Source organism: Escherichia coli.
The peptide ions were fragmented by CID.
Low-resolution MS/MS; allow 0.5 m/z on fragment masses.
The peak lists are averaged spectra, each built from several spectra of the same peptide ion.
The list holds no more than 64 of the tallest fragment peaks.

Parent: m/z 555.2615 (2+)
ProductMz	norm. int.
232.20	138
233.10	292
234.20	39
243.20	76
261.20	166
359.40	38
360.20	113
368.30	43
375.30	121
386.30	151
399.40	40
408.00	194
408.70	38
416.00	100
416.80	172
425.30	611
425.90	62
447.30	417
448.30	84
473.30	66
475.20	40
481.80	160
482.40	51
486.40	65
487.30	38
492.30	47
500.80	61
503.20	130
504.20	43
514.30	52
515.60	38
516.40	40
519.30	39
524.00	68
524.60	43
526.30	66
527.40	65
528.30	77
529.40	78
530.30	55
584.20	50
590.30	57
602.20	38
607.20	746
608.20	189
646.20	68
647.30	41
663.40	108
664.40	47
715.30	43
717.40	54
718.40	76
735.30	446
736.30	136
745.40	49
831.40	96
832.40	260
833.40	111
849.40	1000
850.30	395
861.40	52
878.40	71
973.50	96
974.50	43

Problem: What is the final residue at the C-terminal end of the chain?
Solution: R, that is, arginine.

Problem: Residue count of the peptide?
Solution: The peptide is 9 residues long.

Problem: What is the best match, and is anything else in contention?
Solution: FLNQC[Carbamidomethyl]SQGR - very strong

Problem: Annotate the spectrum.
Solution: 232.20 -> y2 | 233.10 -> a2 | 243.20 -> b2-H2O | 261.20 -> b2 | 360.20 -> y3 | 375.30 -> b3 | 425.30 -> y7^2 | 447.30 -> y4 | 448.30 -> y4 iso1 | 481.80 -> y8^2 | 503.20 -> b4 | 504.20 -> b4 iso1 | 590.30 -> y5-NH3 | 607.20 -> y5 | 608.20 -> y5 iso1 | 663.40 -> b5 | 664.40 -> b5 iso1 | 717.40 -> y6-H2O | 718.40 -> y6-NH3 | 735.30 -> y6 | 736.30 -> y6 iso1 | 831.40 -> y7-H2O | 832.40 -> y7-NH3 | 833.40 -> y7-NH3 iso1 | 849.40 -> y7 | 850.30 -> y7 iso1 | 861.40 -> b7-NH3 | 878.40 -> b7

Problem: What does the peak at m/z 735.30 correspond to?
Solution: The ion y6 gives the peak at m/z 735.30; it corresponds to the last 6 residues (QCSQGR), charge 1+.